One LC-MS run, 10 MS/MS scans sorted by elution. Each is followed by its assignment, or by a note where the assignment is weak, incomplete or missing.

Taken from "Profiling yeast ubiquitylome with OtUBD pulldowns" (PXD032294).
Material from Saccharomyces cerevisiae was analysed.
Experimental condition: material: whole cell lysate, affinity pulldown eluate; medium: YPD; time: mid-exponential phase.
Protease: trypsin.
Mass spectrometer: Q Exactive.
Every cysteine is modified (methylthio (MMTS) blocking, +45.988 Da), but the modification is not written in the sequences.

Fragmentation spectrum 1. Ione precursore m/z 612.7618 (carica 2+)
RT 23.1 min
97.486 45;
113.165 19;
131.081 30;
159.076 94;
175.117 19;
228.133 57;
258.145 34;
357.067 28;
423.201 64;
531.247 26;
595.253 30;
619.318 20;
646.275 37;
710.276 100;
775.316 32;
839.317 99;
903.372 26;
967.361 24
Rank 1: SAVQEN[+0.9840]GDTM[+15.9949]R (99%)
Intensity explained: 79%
Fragment matches:
mz,ion
175.117,y1
423.201,y3
595.253,y5
710.276,y6
839.317,y7
159.076,b2
258.145,b3
903.372,b9
646.275,y6-64
775.316,y7-64
131.081,a2
228.133,int(VQ)

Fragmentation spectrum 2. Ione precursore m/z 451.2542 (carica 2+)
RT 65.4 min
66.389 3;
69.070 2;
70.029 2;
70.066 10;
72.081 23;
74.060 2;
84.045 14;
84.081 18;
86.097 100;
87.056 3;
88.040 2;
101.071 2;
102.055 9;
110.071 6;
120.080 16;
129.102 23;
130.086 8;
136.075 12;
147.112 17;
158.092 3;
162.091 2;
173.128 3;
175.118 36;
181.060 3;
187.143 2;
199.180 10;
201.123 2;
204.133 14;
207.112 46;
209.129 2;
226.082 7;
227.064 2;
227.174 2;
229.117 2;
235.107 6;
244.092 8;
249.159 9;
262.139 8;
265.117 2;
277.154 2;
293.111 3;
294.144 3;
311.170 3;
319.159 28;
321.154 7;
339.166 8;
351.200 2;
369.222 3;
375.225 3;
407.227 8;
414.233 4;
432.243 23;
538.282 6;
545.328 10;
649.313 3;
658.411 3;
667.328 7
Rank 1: ENLILN[+0.9840]GK (99%)
Intensity explained: 56%
Fragment matches:
mz,ion
147.112,y1
204.133,y2
319.159,y3
432.243,y4
545.328,y5
658.411,y6
244.092,b2
129.102,y1-18
130.086,y1-17
414.233,y4-18
226.082,b2-18
227.064,b2-17
339.166,b3-18
102.055,a1
199.180,int(LI-28)
201.123,int(LN[+0.9840]-28)
227.174,int(LI)
229.117,int(LN[+0.9840])
84.045,imm E-18
84.081,imm K-17
86.097,imm L/I
87.056,imm N

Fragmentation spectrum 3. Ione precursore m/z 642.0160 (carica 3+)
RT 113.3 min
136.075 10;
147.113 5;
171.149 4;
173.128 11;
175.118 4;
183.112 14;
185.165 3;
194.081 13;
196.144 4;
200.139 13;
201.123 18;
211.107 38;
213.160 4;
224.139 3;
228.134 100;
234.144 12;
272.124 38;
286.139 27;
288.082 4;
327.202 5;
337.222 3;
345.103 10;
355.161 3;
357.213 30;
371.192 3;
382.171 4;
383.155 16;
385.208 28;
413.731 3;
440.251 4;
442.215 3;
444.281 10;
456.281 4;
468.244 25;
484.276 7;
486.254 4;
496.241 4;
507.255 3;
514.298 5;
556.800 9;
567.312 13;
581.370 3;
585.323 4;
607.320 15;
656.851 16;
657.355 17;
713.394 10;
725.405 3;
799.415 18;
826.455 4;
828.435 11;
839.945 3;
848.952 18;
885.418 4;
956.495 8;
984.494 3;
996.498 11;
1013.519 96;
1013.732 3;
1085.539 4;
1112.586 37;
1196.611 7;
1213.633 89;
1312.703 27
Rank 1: unidentified

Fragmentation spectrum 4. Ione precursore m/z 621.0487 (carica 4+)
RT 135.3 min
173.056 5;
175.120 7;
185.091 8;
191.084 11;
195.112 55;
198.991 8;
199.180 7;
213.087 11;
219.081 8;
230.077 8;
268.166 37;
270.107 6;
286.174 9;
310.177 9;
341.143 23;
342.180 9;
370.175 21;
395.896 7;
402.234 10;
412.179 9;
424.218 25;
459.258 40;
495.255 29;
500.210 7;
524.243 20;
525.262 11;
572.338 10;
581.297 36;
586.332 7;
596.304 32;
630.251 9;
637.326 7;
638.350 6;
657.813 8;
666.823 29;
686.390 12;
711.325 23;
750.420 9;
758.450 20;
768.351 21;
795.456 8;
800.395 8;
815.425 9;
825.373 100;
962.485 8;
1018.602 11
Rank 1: MSPDQALLSLHADYIGGDTANYK at M+1 (90%)
Intensity explained: 41%
Fragment matches:
mz,ion
310.177,y2
424.218,y3
495.255,y4
596.304,y5
711.325,y6
768.351,y7
825.373,y8
219.081,b2
630.251,b6
191.084,a2
230.077,int(GGD)
341.143,int(PDQ)
412.179,int(PDQA)
638.350,int(PDQALL)

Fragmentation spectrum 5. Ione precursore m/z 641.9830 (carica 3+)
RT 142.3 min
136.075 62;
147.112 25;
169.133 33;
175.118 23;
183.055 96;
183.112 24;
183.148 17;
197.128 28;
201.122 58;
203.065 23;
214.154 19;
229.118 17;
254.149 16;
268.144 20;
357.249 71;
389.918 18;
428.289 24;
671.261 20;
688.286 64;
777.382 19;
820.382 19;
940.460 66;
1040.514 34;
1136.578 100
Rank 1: SDANSNVVPVGCLYTPLK at M+1 (90%)
Intensity explained: 57%
Fragment matches:
mz,ion
147.112,y1
357.249,y3
940.460,y8
1136.578,y10
203.065,b2
688.286,b7
671.261,b7-17
169.133,int(VP-28)
197.128,int(VP)
254.149,int(PVG)
136.075,imm Y

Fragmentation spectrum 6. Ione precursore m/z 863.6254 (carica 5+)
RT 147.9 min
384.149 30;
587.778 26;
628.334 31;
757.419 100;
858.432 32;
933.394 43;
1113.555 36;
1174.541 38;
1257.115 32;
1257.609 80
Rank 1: TICIDLNNVTTFDGDLVFKNKLGDVVGMEPICFNLAHR (35%)
Fragment matches:
mz,ion
757.419,y6

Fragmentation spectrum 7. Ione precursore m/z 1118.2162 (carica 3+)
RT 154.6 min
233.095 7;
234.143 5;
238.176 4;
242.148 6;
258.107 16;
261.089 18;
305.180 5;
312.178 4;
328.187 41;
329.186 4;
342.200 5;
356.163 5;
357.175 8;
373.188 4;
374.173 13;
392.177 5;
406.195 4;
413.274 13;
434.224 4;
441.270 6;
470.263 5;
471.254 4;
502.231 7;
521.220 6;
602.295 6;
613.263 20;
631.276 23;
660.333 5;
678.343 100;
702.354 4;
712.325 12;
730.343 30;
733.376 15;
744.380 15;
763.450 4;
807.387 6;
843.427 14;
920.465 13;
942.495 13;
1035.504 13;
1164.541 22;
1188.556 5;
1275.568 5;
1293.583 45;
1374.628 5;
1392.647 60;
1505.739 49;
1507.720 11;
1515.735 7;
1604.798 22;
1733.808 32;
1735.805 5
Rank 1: VLDIYEIENSSGVVVSMGGQTSNNIAM[+15.9949]TLHR at M+2 (80%); alternatively VLDIYEIEN[+0.9840]SSGVVVSMGGQTSNNIAM[+15.9949]TLHR at M+1 (5%)
Fragment matches for the first candidate:
mz,ion
312.178,y2
744.380,y6
1515.735,y14
1733.808,y16
328.187,b3
441.270,b4
733.376,b6
1035.504,y20-18^2
413.274,a4

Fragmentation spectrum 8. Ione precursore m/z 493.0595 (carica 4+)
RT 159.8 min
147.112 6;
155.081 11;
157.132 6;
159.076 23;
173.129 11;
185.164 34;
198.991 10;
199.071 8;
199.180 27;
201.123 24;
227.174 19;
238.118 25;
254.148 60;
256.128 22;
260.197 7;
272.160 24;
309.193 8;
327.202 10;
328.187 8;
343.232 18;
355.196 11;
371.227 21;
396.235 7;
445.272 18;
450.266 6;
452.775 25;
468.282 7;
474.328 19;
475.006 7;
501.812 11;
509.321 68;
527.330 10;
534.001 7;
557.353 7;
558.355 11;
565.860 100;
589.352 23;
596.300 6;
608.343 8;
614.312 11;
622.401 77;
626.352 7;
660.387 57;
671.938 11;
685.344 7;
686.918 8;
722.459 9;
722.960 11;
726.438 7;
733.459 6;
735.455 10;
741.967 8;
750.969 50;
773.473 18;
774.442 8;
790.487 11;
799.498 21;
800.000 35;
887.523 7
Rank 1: ASLVPGTVLILLAGRFRGK at M+1 (99%)
Intensity explained: 71%
Fragment matches:
mz,ion
147.112,y1
396.235,y7^2
452.775,y8^2
509.321,y9^2
565.860,y10^2
622.401,y11^2
671.938,y12^2
722.459,y13^2
750.969,y14^2
799.498,y15^2
159.076,b2
272.160,b3
371.227,b4
468.282,b5
626.352,b7
774.442,y7-17
887.523,y8-17
557.353,y10-17^2
741.967,y14-18^2
790.487,y15-18^2
254.148,b3-18
450.266,b5-18
608.343,b7-18
343.232,a4
155.081,int(PG)
173.129,int(SL-28)
199.180,int(LI-28)
201.123,int(SL)
227.174,int(LI)
238.118,int(PGT-18)
256.128,int(PGT)
355.196,int(VPGT)
722.960,y13^2 M+1
800.000,y15^2 M+1

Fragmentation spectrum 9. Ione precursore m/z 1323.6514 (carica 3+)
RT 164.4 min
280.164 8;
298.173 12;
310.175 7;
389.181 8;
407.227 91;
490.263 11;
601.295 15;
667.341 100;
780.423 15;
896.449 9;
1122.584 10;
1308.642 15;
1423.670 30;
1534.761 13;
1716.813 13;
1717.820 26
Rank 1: SLGMIQSINNIEAYPVTGYTVFFN[+0.9840]GEQVDIPYPYK (85%)
Intensity explained: 87%
Fragment matches:
mz,ion
310.175,y2
407.227,y3
667.341,y5
780.423,y6
1122.584,y9
1308.642,y11
1423.670,y12
1717.820,y14
389.181,b4
1534.761,b14
280.164,int(PVT-18)
298.173,int(PVT)

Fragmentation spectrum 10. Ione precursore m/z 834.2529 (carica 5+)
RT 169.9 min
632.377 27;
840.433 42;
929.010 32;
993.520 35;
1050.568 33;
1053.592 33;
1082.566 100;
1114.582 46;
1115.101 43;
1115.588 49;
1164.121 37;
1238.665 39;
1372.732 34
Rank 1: ILSQAPTELELQVAQAFVELENSSPELKAELRPLQFK at M+1 (55%)
Fragment matches:
mz,ion
632.377,y5
929.010,y16^2
993.520,y17^2
1114.582,y19^2
1164.121,y20^2
1372.732,y24^2
840.433,b8
1082.566,b10